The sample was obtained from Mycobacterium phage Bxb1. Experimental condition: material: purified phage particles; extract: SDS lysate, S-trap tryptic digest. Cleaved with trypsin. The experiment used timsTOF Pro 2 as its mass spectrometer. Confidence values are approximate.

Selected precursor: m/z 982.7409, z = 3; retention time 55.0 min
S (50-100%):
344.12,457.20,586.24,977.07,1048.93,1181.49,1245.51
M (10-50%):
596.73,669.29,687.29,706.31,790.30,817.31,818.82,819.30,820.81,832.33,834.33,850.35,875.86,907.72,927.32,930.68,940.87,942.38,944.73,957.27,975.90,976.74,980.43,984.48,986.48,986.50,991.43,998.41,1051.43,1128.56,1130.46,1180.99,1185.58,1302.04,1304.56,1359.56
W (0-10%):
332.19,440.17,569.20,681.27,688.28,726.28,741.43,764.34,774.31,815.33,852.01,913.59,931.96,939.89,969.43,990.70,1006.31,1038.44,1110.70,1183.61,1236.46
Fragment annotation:
726.28 y11 2+
790.30 y13 2+
818.82 y14 2+
939.89 y16 2+
1048.93 y18 2+
1130.46 y19 2+
1180.99 y20 2+
1245.51 y21 2+
1302.04 y22 2+
1359.56 y23 2+
944.73 y24 3+
344.12 b3
457.20 b4
586.24 b5
687.29 b6
850.35 b7
669.29 b6-H2O
1051.43 b9-NH3
976.74 p-H2O 3+
977.07 p-NH3 3+
Best hit: NNDLETYFAEIGGAMEQWHTGC(cam)DC(cam)K, 90%
Calculated monoisotopic mass: 2945.2055 Da; Backbone bonds with an ion: 11 of 24; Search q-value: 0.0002; Organism: Mycobacterium phage; Precursor neutral mass: 2945.201 Da